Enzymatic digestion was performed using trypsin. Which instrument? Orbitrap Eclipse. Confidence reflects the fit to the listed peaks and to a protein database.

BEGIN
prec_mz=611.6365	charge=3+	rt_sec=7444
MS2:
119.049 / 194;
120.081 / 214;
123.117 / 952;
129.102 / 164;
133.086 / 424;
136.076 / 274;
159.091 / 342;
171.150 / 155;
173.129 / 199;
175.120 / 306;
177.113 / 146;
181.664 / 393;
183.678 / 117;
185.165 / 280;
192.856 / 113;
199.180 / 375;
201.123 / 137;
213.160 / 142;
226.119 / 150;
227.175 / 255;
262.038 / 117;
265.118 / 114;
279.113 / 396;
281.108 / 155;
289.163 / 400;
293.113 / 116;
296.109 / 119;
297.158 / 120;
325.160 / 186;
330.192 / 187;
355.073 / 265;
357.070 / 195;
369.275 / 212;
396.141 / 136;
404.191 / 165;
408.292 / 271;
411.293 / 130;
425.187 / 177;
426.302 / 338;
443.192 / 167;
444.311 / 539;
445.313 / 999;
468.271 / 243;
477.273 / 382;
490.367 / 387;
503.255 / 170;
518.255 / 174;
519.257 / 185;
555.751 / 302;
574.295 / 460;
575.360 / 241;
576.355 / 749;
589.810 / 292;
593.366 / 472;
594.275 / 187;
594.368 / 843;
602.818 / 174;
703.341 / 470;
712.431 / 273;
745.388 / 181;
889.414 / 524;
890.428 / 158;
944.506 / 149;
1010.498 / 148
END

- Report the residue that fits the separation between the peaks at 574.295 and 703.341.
  A gap of 129.046 fits glutamate (E), residue mass 129.043.

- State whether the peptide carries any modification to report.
  Yes, the following: oxidation on M7.

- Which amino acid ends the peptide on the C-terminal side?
  It is arginine (R).

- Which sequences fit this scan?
  * LIATGGM(ox)GQVWEAVDNR	very strong

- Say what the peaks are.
  imm W at 159.091; y(1) at 175.120; a(2) at 199.180; b(2) at 227.175; y(2) at 289.163; y(3) at 404.191; y(4) at 503.255; y(5) at 574.295; y(6) at 703.341; y(7) at 889.414; b(10) at 944.506

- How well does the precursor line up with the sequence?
  The calculated m/z comes out at 611.6368, for an error of -0.6 ppm.

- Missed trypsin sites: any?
  The peptide contains none.

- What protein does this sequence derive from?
  Serine/threonine-protein kinase PknA (pknA, P9WI83), residues 18 to 34.